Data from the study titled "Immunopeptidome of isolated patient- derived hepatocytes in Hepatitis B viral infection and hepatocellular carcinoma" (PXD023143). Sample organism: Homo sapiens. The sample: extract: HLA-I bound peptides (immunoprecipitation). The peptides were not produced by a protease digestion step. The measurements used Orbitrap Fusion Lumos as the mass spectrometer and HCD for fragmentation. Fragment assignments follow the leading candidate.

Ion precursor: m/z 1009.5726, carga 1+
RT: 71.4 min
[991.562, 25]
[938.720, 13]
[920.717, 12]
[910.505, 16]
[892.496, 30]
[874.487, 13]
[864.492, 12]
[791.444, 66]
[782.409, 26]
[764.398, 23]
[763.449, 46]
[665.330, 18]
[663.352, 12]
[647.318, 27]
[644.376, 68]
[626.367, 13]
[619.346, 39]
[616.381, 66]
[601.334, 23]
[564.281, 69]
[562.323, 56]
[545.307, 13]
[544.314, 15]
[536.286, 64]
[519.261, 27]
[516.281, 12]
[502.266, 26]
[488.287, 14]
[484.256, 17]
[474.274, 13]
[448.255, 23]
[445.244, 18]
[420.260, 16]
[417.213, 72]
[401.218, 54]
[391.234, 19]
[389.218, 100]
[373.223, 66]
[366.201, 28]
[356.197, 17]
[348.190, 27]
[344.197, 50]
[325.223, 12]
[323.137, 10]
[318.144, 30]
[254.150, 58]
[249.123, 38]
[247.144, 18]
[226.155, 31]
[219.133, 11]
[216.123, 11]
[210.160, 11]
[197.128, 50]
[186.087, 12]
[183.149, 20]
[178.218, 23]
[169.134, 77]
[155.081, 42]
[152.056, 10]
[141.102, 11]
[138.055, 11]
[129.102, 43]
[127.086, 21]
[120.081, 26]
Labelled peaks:
120.081 → immonium F
219.133 → y2
254.150 → internal-GPV
318.144 → internal-YGP
344.197 → internal-PVF
348.190 → y3-H2O
366.201 → y3
391.234 → b3
401.218 → internal-GPVF
417.213 → internal-VYGP
420.260 → a4
445.244 → internal-PVFT
448.255 → b4
544.314 → y5-H2O
545.307 → b5
562.323 → y5
601.334 → y6-H2O
616.381 → a6
619.346 → y6
626.367 → b6-H2O
644.376 → b6
763.449 → a7
764.398 → y7-H2O
782.409 → y7
791.444 → b7
864.492 → a8
874.487 → b8-H2O
892.496 → b8
991.562 → prec-H2O
Possible peptides:
1. KVYGPVFTV | 99%
Mods: none | Elemental formula: C50H76N10O12 | Calculated monoisotopic mass: 1008.5644 Da | Precursor error: +0.9 ppm | Precursor neutral mass: 1008.565 Da | Residues whose order the peaks leave open: K1-V2